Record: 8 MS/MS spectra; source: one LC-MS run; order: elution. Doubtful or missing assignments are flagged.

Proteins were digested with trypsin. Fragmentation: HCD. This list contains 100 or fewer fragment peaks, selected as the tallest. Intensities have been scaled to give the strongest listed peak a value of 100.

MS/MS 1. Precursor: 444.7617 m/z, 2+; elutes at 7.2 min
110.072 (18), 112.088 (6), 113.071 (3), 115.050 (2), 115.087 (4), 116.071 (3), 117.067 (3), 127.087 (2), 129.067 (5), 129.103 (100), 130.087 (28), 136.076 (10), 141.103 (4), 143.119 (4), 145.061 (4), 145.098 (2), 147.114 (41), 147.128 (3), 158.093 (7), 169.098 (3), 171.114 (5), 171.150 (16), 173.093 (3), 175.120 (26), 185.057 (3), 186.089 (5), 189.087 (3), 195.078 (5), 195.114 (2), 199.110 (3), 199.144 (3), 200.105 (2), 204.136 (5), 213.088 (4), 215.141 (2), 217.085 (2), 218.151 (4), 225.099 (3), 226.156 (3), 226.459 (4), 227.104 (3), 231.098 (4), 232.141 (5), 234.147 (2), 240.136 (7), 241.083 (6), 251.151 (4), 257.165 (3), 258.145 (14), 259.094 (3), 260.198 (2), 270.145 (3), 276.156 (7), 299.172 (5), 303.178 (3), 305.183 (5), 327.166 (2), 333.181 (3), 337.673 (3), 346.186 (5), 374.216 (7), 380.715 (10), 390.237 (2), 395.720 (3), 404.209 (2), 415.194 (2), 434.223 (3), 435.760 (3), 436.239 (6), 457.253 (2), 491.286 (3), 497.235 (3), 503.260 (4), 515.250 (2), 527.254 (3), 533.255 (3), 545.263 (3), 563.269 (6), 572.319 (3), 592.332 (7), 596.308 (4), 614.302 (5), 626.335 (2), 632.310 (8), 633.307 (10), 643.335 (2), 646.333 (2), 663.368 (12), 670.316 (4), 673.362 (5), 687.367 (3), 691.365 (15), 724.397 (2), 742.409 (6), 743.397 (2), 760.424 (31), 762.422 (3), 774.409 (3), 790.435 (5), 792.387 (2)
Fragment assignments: 147.11 [y1 +K]; 390.24 [y4 +GSV]; 491.29 [y5 +T]; 592.33 [y6 +T]; 663.37 [y7 +A]; 760.42 [y8 +P]; 380.72 [y8 2+]; 226.16 [b2 +KP]; 742.41 [b8]; 129.10 [y1-H2O]; 130.09 [y1-NH3]; 743.40 [y8-NH3]; 270.15 [b6-NH3 2+]; 724.40 [b8-H2O]; 435.76 [p-H2O 2+]; 515.25 [internal PATTGS]
Ranking:
1. KPATTGSVK (near certain, 98%)
Mods: none
Calculated mass: 887.5076 Da
Precursor error: +1.4 ppm
Order not shown by the fragments: G6-V8

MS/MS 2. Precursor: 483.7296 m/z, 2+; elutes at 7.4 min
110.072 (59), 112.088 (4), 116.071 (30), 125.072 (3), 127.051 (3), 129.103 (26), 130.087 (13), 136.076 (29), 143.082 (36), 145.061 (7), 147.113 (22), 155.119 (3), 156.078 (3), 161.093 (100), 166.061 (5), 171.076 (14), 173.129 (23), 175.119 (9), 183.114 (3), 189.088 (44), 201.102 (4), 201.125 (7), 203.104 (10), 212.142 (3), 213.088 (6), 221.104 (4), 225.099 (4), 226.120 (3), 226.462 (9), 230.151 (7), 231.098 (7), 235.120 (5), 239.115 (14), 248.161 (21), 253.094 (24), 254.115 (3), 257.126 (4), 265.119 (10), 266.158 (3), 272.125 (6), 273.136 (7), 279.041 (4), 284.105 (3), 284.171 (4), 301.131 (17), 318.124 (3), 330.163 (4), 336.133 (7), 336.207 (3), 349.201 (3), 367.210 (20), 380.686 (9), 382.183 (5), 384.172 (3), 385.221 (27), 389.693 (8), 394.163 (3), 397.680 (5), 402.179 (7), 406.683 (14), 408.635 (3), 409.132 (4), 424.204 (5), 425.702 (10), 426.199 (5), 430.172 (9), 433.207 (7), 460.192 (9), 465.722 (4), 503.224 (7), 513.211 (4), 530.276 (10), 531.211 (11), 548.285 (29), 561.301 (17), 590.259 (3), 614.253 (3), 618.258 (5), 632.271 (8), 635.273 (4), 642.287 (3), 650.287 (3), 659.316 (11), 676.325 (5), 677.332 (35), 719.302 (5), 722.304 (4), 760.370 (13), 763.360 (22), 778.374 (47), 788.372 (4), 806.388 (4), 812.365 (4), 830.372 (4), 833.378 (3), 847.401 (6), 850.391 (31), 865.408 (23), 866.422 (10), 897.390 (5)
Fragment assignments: 147.11 [y1 +K]; 248.16 [y2 +T]; 385.22 [y3 +H]; 548.29 [y4 +Y]; 677.33 [y5 +E]; 778.37 [y6 +T]; 389.69 [y6 2+]; 865.41 [y7 +S]; 433.21 [y7 2+]; 189.09 [b2 +TS]; 719.30 [b6]; 129.10 [y1-H2O]; 130.09 [y1-NH3]; 230.15 [y2-H2O]; 367.21 [y3-H2O]; 530.28 [y4-H2O]; 659.32 [y5-H2O]; 330.16 [y5-H2O 2+]; 760.37 [y6-H2O]; 380.69 [y6-H2O 2+]; 847.40 [y7-H2O]; 424.20 [y7-H2O 2+]; 171.08 [b2-H2O]; 272.13 [b3-H2O]; 161.09 [a2]; 203.10 [internal TE-CO]; 213.09 [internal TE-H2O]; 221.10 [internal HT-H2O]; 231.10 [internal TE]; 239.12 [internal HT]; 273.14 [internal YH-CO]; 301.13 [internal YH]; 394.16 [internal TEY]; 402.18 [internal YHT]; 430.17 [internal EYH]; 110.07 [imm(H)]; 136.08 [imm(Y)]
Ranking:
1. TSTEYHTK (near certain, 99%)
Mods: none
Calculated mass: 965.4454 Da
Precursor error: -0.8 ppm
Order not shown by the fragments: none

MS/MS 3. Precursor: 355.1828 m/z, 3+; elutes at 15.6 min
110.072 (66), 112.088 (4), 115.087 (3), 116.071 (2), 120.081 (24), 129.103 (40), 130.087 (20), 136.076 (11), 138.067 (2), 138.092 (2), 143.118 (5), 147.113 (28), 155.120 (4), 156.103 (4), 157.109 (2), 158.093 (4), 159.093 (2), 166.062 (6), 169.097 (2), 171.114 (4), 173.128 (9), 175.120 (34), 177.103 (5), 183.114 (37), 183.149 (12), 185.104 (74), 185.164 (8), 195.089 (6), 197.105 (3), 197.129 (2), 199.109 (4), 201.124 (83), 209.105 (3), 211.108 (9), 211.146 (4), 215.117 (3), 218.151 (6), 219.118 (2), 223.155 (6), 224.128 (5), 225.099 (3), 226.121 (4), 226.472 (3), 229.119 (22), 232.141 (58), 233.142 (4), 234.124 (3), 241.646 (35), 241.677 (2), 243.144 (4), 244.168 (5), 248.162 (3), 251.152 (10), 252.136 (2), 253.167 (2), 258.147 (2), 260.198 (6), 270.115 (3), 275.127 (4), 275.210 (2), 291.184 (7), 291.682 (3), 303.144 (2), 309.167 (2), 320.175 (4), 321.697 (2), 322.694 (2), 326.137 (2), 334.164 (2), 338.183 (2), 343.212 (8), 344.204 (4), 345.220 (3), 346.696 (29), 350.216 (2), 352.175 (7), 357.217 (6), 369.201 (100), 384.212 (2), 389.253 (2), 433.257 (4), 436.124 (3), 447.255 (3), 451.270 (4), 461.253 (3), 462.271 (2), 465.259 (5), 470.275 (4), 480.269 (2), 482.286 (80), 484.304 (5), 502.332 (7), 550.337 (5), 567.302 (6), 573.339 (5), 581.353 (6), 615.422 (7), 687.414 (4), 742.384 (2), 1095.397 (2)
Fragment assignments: none
Ranking: no reliable match

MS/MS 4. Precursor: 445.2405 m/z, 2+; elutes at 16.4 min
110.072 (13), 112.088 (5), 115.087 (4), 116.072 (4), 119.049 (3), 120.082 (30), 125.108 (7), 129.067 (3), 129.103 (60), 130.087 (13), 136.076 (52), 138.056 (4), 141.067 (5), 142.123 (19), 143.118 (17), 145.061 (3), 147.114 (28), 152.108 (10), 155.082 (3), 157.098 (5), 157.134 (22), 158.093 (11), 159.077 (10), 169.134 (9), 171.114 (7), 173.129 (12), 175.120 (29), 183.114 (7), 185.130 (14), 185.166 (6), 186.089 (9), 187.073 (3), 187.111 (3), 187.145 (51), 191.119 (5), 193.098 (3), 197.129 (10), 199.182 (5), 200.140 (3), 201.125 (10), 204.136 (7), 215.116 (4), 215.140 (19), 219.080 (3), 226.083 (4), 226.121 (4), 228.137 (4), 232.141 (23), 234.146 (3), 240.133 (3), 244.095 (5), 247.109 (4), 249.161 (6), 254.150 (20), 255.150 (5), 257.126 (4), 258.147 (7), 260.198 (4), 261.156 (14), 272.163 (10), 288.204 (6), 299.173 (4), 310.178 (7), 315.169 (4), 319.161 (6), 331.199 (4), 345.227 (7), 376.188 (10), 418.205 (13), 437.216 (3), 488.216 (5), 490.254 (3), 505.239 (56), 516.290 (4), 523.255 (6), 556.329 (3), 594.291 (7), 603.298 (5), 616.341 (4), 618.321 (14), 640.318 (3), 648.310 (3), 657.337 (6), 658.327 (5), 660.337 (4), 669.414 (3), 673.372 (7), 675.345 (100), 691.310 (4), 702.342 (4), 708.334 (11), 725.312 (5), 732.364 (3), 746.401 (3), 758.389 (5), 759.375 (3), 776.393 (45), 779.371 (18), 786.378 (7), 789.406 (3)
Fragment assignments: 175.12 [y1 +R]; 232.14 [y2 +G]; 418.21 [y4 +GE]; 505.24 [y5 +S]; 618.32 [y6 +L]; 675.35 [y7 +G]; 776.39 [y8 +T]; 215.14 [b2 +LT]; 272.16 [b3 +G]; 158.09 [y1-NH3]; 215.12 [y2-NH3]; 488.22 [y5-NH3]; 657.34 [y7-H2O]; 758.39 [y8-H2O]; 197.13 [b2-H2O]; 254.15 [b3-H2O]; 187.15 [a2]; 226.08 [internal GEG-H2O]; 240.13 [internal GLS-H2O]; 244.10 [internal GEG]; 258.15 [internal GLS]; 315.17 [internal GLSG]; 112.09 [imm(R-NH3)]
Ranking:
1. LTGLSGEGR (near certain, 98%)
Mods: none
Calculated mass: 888.4665 Da
Precursor error: -0.1 ppm
Order not shown by the fragments: G6-E7

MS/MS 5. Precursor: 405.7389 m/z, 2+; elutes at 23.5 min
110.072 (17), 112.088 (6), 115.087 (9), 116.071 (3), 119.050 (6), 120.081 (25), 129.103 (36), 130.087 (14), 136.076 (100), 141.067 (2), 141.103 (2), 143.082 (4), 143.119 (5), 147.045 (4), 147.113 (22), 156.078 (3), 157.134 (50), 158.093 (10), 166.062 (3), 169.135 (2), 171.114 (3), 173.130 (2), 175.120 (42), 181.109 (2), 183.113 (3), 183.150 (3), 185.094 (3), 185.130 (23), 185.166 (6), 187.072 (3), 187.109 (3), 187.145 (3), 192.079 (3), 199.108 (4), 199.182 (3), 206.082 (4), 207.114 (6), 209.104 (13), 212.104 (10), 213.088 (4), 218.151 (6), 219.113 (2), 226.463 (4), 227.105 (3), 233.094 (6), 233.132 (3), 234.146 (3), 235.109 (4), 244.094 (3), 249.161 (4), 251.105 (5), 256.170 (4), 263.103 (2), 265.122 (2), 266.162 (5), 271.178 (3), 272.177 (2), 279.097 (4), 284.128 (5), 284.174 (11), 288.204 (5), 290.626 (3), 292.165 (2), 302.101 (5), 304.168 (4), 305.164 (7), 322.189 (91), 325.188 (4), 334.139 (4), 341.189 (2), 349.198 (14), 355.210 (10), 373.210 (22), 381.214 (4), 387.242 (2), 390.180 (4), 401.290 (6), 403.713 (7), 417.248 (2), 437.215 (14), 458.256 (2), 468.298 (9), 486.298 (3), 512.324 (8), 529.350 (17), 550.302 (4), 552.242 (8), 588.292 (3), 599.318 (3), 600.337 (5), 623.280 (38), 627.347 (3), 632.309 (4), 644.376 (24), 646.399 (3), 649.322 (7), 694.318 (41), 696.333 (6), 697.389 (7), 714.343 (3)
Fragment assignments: 147.11 [y1 +K]; 373.21 [y3 +PE]; 486.30 [y4 +I]; 600.34 [y5 +N]; 697.39 [y6 +P]; 349.20 [y6 2+]; 325.19 [b3 +LPN]; 129.10 [y1-H2O]; 130.09 [y1-NH3]; 183.15 [a2]
Ranking:
1. LPNIPEK (likely, 70%)

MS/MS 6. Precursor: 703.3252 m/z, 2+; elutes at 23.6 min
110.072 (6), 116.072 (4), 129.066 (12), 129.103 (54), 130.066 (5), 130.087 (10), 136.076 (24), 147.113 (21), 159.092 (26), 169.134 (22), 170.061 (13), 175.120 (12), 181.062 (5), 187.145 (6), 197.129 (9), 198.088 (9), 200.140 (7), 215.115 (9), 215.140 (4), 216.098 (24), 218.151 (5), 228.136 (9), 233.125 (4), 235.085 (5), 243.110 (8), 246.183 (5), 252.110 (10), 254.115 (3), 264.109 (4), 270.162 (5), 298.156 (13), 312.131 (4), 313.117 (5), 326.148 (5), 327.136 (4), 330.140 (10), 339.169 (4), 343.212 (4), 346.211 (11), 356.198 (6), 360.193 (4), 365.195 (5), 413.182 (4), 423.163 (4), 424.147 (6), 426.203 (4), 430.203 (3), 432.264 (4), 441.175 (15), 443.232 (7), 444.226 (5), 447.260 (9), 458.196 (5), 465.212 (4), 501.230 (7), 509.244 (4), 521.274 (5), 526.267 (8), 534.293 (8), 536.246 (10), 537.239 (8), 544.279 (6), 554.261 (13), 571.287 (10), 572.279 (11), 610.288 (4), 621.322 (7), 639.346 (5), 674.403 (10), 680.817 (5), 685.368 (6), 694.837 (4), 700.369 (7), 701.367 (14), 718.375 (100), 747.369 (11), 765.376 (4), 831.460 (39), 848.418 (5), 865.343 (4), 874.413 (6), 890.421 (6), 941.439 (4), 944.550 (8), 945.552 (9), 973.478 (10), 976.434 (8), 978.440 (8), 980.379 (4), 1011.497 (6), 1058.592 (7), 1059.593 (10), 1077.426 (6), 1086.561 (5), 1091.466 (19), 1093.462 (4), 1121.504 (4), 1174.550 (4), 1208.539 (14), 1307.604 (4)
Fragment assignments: 147.11 [y1 +K]; 246.18 [y2 +V]; 432.26 [y3 +W]; 976.43 [y8]; 1091.47 [y9 +D]; 610.29 [y10 2+ +K]; 430.20 [b3 +WKD]; 129.10 [y1-H2O]; 130.09 [y1-NH3]; 544.28 [y4-NH3]; 537.24 [y9-H2O 2+]; 298.16 [b2-NH3]; 413.18 [b3-NH3]; 159.09 [imm(W)]
Ranking:
1. WKDGEDNEWVK (very likely, 90%)
Mods: none
Calculated mass: 1404.6310 Da
Precursor error: +3.5 ppm
Order not shown by the fragments: G4-E8

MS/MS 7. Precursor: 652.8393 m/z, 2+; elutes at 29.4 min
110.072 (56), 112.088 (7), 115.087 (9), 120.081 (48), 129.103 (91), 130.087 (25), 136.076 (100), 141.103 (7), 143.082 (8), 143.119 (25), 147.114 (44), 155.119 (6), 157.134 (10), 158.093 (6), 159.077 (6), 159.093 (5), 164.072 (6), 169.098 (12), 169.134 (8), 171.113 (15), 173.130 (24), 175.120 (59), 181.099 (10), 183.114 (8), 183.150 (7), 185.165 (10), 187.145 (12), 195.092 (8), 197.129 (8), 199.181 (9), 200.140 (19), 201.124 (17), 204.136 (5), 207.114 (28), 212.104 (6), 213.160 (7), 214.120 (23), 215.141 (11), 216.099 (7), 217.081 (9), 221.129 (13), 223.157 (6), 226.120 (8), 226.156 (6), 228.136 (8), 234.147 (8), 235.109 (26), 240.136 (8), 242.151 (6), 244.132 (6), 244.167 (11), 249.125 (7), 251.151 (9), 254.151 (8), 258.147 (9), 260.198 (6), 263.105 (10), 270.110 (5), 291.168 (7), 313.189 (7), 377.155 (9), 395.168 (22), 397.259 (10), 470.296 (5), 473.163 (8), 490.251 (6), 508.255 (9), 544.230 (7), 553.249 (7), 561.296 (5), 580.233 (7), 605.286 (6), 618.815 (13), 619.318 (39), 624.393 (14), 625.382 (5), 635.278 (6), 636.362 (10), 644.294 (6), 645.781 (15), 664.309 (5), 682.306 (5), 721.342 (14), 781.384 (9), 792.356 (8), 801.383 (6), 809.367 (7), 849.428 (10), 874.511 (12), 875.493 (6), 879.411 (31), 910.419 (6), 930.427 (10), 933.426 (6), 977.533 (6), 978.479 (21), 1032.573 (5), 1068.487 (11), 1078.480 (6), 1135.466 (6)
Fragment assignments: 175.12 [y1 +R]; 721.34 [y8]; 879.41 [y10 +SA]; 978.48 [y11 +V]; 143.08 [b2 +AA]; 214.12 [b3 +A]; 158.09 [y1-NH3]; 115.09 [a2]; 112.09 [imm(R-NH3)]; 120.08 [imm(F)]
Ranking:
1. AAAIVSAGGNFGGGR (very likely, 85%)
Mods: none
Calculated mass: 1303.6633 Da
Precursor error: +0.6 ppm
Order not shown by the fragments: S6-A7, G8-G14

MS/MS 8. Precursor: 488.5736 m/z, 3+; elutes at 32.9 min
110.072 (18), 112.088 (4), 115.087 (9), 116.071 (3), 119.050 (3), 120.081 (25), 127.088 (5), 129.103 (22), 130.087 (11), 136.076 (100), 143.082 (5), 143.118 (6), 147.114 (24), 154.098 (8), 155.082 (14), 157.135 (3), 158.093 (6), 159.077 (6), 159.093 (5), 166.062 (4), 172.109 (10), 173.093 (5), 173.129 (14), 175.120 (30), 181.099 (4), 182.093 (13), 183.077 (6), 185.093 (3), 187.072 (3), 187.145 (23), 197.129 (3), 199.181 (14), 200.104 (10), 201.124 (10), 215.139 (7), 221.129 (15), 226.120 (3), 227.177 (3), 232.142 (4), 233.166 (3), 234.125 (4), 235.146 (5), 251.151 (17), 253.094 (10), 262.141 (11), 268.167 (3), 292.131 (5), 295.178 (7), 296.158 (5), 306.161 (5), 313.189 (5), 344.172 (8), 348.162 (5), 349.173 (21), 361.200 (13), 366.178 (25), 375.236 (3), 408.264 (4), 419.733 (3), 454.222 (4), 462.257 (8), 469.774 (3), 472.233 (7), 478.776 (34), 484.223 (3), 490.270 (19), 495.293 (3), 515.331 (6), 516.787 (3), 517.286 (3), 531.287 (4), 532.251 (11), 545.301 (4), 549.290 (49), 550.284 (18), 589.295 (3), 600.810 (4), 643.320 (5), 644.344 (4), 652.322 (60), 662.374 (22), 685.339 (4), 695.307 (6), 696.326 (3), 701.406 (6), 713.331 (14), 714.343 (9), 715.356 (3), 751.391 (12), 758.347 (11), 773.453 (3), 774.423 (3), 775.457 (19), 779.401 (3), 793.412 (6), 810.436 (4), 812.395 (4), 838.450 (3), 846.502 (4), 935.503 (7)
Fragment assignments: 175.12 [y1 +R]; 361.20 [y2 +W]; 652.32 [y4 +YQ]; 751.39 [y5 +V]; 251.15 [b2 +IH]; 366.18 [b3 +D]; 713.33 [b6 +PSY]; 812.40 [b7 +V]; 158.09 [y1-NH3]; 344.17 [y2-NH3]; 472.23 [y3-NH3]; 532.25 [b5-H2O]; 110.07 [imm(H)]; 112.09 [imm(R-NH3)]; 136.08 [imm(Y)]; 159.09 [imm(W)]
Ranking:
1. IHDPSYVYQWR (very likely, 90%)
Mods: none
Calculated mass: 1462.6993 Da
Precursor error: -0.3 ppm
Order not shown by the fragments: I1-H2, P4-Y6, Y8-Q9
Likely co-fragmented peptide: QALISLSDK (2+), giving 147.11 [y1]; 200.10 [b2]; 262.14 [y2]; 313.19 [b3]; 349.17 [y3]; 462.26 [y4]; 549.29 [y5]; 662.37 [y6]; 775.46 [y7]; 846.50 [y8]